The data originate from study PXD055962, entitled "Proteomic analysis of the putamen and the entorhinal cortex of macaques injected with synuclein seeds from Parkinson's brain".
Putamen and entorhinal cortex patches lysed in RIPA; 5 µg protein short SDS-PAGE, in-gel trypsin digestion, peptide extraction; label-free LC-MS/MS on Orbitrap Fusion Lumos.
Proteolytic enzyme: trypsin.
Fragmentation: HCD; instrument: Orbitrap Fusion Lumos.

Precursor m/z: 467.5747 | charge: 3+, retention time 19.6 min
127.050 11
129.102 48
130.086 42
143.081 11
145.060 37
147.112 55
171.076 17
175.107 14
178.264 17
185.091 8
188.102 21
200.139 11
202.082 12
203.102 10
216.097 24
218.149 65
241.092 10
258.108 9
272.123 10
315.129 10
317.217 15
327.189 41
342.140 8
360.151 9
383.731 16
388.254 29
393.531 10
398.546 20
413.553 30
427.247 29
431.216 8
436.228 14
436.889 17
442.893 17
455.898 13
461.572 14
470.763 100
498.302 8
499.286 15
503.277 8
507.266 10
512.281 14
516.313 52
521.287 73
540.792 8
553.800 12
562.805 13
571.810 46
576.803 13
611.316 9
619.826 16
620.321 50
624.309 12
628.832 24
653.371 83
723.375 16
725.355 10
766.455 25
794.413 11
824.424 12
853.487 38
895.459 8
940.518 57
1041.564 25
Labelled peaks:
ion	m/z
y1	147.112
y2	218.149
y3	317.217
y4	388.254
y5	516.313
y6	653.371
y6++	327.189
y7	766.455
y7++	383.731
y8	853.487
y8++	427.247
y9	940.518
y9++	470.763
y10	1041.564
y10++	521.287
y11++	571.810
y12++	628.832
b2	145.060
b4	360.151
y1-H2O	129.102
y1-NH3	130.086
y2-H2O	200.139
y5-NH3	499.286
y10-H2O++	512.281
y11-H2O++	562.805
y12-H2O++	619.826
y12-NH3++	620.321
b2-H2O	127.050
b3-H2O	241.092
b4-H2O	342.140
precursor-H2O+++	461.572
int. TT-CO	175.107
int. TT-H2O	185.091
int. NT-CO	188.102
int. SN	202.082
int. TT	203.102
int. NT	216.097
int. HQAV	436.228
First choice: GSNTTSSLHQAVAK
ID confidence: confident, 99%
Chemical formula: C57H97N19O22; Theoretical neutral mass: 1399.7056 Da; Mass error: -2.3 ppm; Intensity explained: 78%; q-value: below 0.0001; Protein match: Cytochrome b-c1 complex subunit 2, mitochondrial (UQCRC2, A0A096NHA5); Neutral mass: 1399.702 Da; Order not fixed by the main ion series: G1-S2